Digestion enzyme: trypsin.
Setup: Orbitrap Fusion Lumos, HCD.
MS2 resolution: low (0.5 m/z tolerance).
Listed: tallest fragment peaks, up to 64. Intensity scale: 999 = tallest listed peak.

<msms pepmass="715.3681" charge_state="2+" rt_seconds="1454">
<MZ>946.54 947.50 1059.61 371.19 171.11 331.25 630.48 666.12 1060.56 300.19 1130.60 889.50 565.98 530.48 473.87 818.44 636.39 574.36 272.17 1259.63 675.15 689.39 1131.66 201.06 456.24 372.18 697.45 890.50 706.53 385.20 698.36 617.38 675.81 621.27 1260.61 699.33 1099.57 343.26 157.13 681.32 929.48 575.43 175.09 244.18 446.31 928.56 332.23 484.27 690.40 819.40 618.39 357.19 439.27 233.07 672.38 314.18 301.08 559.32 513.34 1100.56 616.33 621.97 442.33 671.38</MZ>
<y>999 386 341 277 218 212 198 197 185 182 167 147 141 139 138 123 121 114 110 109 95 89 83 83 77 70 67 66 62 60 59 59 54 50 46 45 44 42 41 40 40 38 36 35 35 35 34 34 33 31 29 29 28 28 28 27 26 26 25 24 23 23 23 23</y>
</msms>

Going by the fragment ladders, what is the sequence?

Precursor neutral mass is 1428.722 Da (m/z 715.3681, charge state 2+).

In the y series, reading runs from the C-terminus and begins at water plus a proton (19.018):
y1 175.09: +156.07 = R
y(n) 331.25: +156.16 = a gap, perhaps R, or G + V
y(n) 446.31: +115.06 = D
y(n) 574.36: +128.05 = K/Q
y(n) 689.39: +115.03 = D
y(n) 818.44: +129.05 = E
y(n) 889.50: +71.06 = A
y(n) 946.54: +57.04 = G
y(n) 1059.61: +113.07 = L/I
y(n) 1130.60: +70.99 = A
y(n) 1259.63: +129.03 = E
MH+ minus the last y ion: 170.10 = a gap, perhaps A + V, or G + L/I

From the N-terminus, the b series, with one proton (1.007) as its origin:
b2 171.11: +170.10 = a gap, perhaps A + V, or G + L/I
b3 300.19: +129.08 = E
b4 371.19: +71.00 = A
b5 484.27: +113.08 = L/I
b(n) 1099.57: +615.30 = a gap, left open
(MH+ - H2O) less the final b ion: 312.15 = maybe R + R

These singly charged ions give only part of the sequence: <gap 170.10>EALGAED(K/Q)D<gap 156.16>R. Mass does not tell L from I, so L stands for either.

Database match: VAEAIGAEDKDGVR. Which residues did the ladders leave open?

170.10 Da is VA, whose residues add up to 170.106.
156.16 Da is GV, whose residues add up to 156.090.
Total: 1428.721 Da calculated, 1428.722 Da from the precursor.

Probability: 99%
What each peak is: 157.13 = y1-H2O+; 171.11 = b2+; 175.09 = y1+; 272.17 = a3+; 300.19 = b3+; 314.18 = y3-NH3+; 331.25 = y3+; 343.26 = a4+; 371.19 = b4+; 372.18 = b4+ isotope; 446.31 = y4+; 456.24 = a5+; 473.87 = y9++; 484.27 = b5+; 513.34 = a6+; 530.48 = y10++; 565.98 = y11++; 574.36 = y5+; 575.43 = y5+ isotope; 630.48 = y12++; 666.12 = y13++; 671.38 = y6-H2O+; 672.38 = y6-NH3+; 689.39 = y6+; 690.40 = y6+ isotope; 706.53 = precursor-H2O++; 818.44 = y7+; 819.40 = y7+ isotope; 889.50 = y8+; 890.50 = y8+ isotope; 928.56 = y9-H2O+; 929.48 = y9-NH3+; 946.54 = y9+; 947.50 = y9+ isotope; 1059.61 = y10+; 1060.56 = y10+ isotope; 1099.57 = b11+; 1100.56 = b11+ isotope; 1130.60 = y11+; 1131.66 = y11+ isotope; 1259.63 = y12+; 1260.61 = y12+ isotope